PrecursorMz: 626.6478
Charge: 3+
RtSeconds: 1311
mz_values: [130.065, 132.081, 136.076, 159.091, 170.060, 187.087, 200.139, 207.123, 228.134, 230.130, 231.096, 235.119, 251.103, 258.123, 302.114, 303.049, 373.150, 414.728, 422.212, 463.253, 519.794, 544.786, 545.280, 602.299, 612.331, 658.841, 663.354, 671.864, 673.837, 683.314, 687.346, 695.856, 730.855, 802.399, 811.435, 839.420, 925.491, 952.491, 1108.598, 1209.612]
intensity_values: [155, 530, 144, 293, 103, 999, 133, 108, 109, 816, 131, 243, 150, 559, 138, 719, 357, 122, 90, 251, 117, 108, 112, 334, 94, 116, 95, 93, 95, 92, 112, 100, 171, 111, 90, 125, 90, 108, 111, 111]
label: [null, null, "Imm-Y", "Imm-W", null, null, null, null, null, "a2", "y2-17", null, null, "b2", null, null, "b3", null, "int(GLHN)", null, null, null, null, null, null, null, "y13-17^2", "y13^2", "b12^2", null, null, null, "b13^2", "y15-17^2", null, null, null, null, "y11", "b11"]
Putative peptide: AWDYPHGLVGLHNIGQT
Confidence: good
Also possible: nothing close
PTMs: none
Chemical formula: C86H124N24O24
Theoretical neutral mass: 1876.9220 Da
Error: -0.2 ppm
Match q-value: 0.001
From protein: Ubl carboxyl-terminal hydrolase 18 (USP18, Q9UMW8)
Residues: 47-63
Cleavage: one end was not made by the enzyme
Stretches of unproven order: A1-W2, P5-H6, G7-L11, I14-T17

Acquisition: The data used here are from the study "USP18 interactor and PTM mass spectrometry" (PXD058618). The biological material was derived from Homo sapiens. Cleavage enzyme: trypsin. How were the spectra acquired? On Q Exactive HF, using HCD.